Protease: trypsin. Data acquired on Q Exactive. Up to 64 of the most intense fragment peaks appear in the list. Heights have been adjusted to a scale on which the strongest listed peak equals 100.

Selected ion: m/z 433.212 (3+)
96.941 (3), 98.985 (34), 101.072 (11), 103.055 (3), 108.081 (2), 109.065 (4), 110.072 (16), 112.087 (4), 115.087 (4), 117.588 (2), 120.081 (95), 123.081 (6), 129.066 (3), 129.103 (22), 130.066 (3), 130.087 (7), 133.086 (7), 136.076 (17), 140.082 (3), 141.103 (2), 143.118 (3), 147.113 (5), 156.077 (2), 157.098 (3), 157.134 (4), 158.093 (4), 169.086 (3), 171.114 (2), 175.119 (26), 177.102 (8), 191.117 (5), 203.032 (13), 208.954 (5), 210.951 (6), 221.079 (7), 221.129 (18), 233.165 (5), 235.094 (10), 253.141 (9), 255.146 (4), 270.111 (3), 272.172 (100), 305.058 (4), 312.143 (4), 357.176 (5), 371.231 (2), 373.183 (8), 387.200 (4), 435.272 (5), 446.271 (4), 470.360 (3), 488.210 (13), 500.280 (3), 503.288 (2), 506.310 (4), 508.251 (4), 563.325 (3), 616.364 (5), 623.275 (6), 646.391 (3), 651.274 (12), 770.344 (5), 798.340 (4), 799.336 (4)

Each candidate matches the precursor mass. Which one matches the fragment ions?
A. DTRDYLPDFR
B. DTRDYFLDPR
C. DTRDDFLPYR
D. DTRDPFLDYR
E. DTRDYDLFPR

B, i.e. DTRDYFLDPR. For the b and y ions, the match counts are 4 for A, 8 for B, 3 for C, 3 for D and 5 for E.

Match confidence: 0.99
Fragment annotation:
112.09	immonium R-NH3
120.08	immonium F
136.08	immonium Y
158.09	y1-NH3
175.12	y1
255.15	y2-NH3
272.17	y2
373.18	b3
387.20	y3
488.21	b4
500.28	y4
623.28	a5
651.27	b5
770.34	a6
798.34	b6